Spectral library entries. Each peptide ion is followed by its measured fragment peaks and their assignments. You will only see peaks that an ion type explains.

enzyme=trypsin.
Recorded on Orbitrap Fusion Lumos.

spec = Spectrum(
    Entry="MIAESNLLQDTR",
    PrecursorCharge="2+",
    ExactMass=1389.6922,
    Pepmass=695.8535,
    ms2=[(173.092,2.9,"int AE-CO"),(175.119,7.9,"y1+"),(185.129,3.1,"int IA"),(200.140,17.1,"int NL-CO"),(201.087,6.5,"int AE"),(217.137,77.8,"a2+"),(228.135,11.5,"int NL"),(245.132,22.8,"b2+"),(276.167,42.9,"y2+"),(288.120,3.1,"int AES"),(314.171,2.4,"int IAE"),(374.168,2.2,"y3-NH3+"),(391.195,6.7,"y3+"),(502.229,3.3,"y4-NH3+"),(519.253,13.6,"y4+"),(632.338,25.3,"y5+"),(745.424,10.6,"y6+"),(842.438,2.8,"y7-NH3+"),(859.461,14.7,"y7+"),(929.466,2.7,"y8-NH3+"),(946.499,59.7,"y8+"),(1075.540,34.8,"y9+"),(1128.568,4.7,"y10-H2O+"),(1146.576,100.0,"y10+"),(1259.658,5.5,"y11+")]
)
Estimated confidence: confident

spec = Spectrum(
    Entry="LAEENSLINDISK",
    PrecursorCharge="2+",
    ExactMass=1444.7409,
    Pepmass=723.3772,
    ms2=[(129.102,54.8,"y1-H2O+"),(130.086,26.1,"y1-NH3+"),(147.112,56.6,"y1+"),(157.133,68.5,"a2+"),(185.128,86.0,"b2+"),(234.144,55.3,"y2+"),(314.171,21.4,"b3+"),(343.161,53.4,"int IND"),(347.228,17.3,"y3+"),(456.244,14.8,"int LIND"),(462.253,21.4,"y4+"),(576.296,100.0,"y5+"),(689.380,90.1,"y6+"),(802.462,49.3,"y7+"),(889.493,55.7,"y8+"),(1003.537,48.8,"y9+"),(1132.576,25.2,"y10+"),(1261.618,28.4,"y11+")]
)
Estimated confidence: confident

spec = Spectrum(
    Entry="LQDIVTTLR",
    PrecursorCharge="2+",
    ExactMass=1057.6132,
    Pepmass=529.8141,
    ms2=[(175.119,6.6,"y1+"),(201.124,1.7,"int VT"),(225.124,7.6,"b2-NH3+"),(229.119,1.4,"int DI"),(242.150,13.9,"b2+"),(244.093,5.4,"int QD"),(271.177,1.4,"y2-NH3+"),(288.203,1.7,"y2+"),(328.188,1.3,"int DIV"),(340.151,3.5,"b3-NH3+"),(357.176,15.4,"b3+"),(372.225,1.2,"y3-NH3+"),(389.251,3.9,"y3+"),(473.273,1.9,"y8++"),(490.300,19.8,"y4+"),(589.367,31.3,"y5+"),(702.452,23.1,"y6+"),(799.471,1.6,"y7-H2O+"),(800.458,2.0,"y7-NH3+"),(817.480,100.0,"y7+"),(927.532,13.4,"y8-H2O+"),(928.510,18.4,"y8-NH3+"),(945.536,10.4,"y8+")]
)
Estimated confidence: confident

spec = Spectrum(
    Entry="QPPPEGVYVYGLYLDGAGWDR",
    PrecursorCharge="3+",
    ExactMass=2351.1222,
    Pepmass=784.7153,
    ms2=[(159.077,7.1,"int EG-CO"),(175.119,28.2,"y1+"),(187.072,4.2,"int EG"),(209.091,4.5,"b2-NH3+"),(229.117,5.8,"int LD"),(284.125,6.8,"int PEG"),(290.145,4.3,"y2+"),(324.155,5.8,"int PPE"),(381.175,13.4,"int PPEG"),(480.243,8.2,"int PPEGV"),(533.247,19.2,"y4+"),(577.299,5.3,"int PPPEGV"),(604.294,7.7,"y5+"),(643.302,13.4,"y6-H2O+"),(661.306,100.0,"y6+"),(687.338,6.9,"b7-H2O+"),(688.331,40.3,"b7-NH3+"),(705.360,11.2,"b7+"),(776.330,84.0,"y7+"),(850.405,11.0,"b8-H2O+"),(851.393,32.9,"b8-NH3+"),(868.419,14.6,"b8+"),(871.407,8.8,"y8-H2O+"),(889.413,58.1,"y8+"),(949.476,9.8,"b9-H2O+"),(950.465,18.8,"b9-NH3+"),(967.478,27.2,"b9+"),(1052.474,42.0,"y9+"),(1169.571,8.8,"b11-H2O+"),(1170.550,12.7,"b11-NH3+"),(1187.566,19.3,"b11+"),(1222.575,10.7,"y11+")]
)
Estimated confidence: confident